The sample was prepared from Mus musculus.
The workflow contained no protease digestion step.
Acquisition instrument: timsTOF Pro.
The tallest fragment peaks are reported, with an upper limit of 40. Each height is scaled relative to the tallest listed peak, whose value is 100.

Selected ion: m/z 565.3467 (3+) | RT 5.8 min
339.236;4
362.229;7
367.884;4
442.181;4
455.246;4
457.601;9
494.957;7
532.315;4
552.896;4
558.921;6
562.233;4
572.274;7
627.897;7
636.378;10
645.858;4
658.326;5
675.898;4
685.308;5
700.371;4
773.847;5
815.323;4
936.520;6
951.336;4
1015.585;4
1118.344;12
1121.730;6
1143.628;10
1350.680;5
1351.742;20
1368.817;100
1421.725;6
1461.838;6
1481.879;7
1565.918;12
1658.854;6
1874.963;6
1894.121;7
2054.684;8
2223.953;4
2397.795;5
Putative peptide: VLLPKKTESHKAKSK [high, 90%]
PTMs: none; Elemental formula: C76H136N22O21; Monoisotopic mass: 1693.0250 Da; Intensity explained: 37%; Cleavages seen: 4 of 14; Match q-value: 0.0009; From protein: Histone H2A type 2-C (H2ac20, Q64523); Observed mass: 1693.018 Da; Order not shown by the fragments: V1-L2, K6-K15
Peak identities: 1143.628 -> y10; 636.378 -> y11 2+; 1368.817 -> y12; 1481.879 -> y13; 675.898 -> y12-H2O 2+